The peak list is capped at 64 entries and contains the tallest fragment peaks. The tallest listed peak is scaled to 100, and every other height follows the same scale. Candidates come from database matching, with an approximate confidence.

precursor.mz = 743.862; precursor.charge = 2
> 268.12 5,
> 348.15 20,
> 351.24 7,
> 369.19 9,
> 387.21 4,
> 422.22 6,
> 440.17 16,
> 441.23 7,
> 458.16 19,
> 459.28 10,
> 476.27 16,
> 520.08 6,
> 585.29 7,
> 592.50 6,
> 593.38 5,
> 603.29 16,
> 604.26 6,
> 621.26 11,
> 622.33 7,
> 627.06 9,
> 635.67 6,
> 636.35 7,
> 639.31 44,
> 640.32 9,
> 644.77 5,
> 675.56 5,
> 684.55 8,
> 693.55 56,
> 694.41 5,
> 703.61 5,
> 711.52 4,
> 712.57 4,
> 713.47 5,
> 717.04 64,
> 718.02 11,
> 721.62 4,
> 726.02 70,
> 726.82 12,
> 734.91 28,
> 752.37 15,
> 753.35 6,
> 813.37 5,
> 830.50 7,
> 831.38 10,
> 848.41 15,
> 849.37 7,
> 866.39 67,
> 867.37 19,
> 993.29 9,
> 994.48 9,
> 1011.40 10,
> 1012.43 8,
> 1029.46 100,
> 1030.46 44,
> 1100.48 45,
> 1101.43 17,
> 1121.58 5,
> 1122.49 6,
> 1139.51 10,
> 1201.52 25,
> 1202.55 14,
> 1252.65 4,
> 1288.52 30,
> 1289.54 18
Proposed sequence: TPSTAYNLYQSNK (0.99)
Explained intensity: 69% | Order not fixed by the main ion series: S11-K13
Peak assignments:
1029.46 → y8
866.39 → y7
693.55 → y12++
1100.48 → y9
639.31 → y5
1030.46 → y8 M+1
1288.52 → y11
734.91 → prec-H2O++
1201.52 → y10
348.15 → y3
867.37 → y7 M+1
458.16 → b5
1289.54 → y11 M+1
1101.43 → y9 M+1
603.29 → b6-H2O
440.17 → b5-H2O
476.27 → y4
752.37 → y6
848.41 → b8
1202.55 → y10 M+1
621.26 → b6
1139.51 → b10
1011.40 → b9
831.38 → b8-NH3
640.32 → y5 M+1
369.19 → b4-H2O
830.50 → b8-H2O
441.23 → b5-H2O M+1
753.35 → y6 M+1
1122.49 → b10-NH3
268.12 → b3-H2O
1121.58 → b10-H2O
644.77 → y11++
387.21 → b4

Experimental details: Protease used: trypsin. Note that the data were acquired on LTQ Orbitrap Velos with CID fragmentation. Fragment tolerance: 0.5 m/z.